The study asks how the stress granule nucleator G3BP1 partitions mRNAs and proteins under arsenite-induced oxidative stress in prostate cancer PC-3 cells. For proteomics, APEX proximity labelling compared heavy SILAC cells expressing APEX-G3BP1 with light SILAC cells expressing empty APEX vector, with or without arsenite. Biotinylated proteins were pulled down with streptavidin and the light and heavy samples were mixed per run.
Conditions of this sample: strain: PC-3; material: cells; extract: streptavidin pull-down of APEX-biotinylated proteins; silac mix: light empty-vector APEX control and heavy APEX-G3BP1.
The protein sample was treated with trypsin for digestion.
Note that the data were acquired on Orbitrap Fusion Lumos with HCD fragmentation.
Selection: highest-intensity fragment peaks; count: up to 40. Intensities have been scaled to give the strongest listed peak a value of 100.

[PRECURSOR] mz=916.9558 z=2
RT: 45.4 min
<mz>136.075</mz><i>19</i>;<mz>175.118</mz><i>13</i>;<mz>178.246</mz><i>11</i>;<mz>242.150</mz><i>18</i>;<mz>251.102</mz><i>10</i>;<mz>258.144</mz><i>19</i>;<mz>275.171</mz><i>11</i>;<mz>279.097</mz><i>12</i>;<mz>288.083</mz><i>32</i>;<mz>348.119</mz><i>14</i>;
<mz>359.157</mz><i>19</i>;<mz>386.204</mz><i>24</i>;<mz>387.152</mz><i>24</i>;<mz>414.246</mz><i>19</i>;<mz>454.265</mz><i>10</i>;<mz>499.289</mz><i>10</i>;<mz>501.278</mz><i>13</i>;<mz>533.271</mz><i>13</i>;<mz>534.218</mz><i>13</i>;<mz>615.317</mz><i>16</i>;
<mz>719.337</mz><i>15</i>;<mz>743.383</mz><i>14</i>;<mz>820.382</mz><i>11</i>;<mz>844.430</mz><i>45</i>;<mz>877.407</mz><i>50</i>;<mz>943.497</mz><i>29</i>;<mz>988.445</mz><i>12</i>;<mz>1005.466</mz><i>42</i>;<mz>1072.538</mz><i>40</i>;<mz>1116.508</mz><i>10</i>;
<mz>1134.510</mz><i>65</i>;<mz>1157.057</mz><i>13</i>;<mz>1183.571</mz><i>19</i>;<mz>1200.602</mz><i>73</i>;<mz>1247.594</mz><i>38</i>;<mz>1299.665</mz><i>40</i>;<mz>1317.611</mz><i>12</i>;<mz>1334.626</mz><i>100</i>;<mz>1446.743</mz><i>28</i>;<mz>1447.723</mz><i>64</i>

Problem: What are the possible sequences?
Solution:
1. SGLQLSLEQGTGENSFR[Label:13C(6)15N(4)]: 0.99

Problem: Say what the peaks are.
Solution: {"int. LQ": 242.150, "b3": 258.144, "b4": 386.204, "b5": 499.289, "y4": 533.271, "y6": 719.337, "y7": 820.382, "y8": 877.407, "y9-NH3": 988.445, "y9": 1005.466, "y10-H2O": 1116.508, "y10": 1134.510, "y11": 1247.594, "y12": 1334.626}

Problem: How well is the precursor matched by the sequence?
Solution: The error is +1.7 ppm, given a calculated m/z of 916.9543.

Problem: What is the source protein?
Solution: Nuclear autoantigen Sp-100 (SP100, P23497), residues 166 to 182.

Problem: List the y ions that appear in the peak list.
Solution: y4, y6, y7, y8, y9, y10, y11 and y12.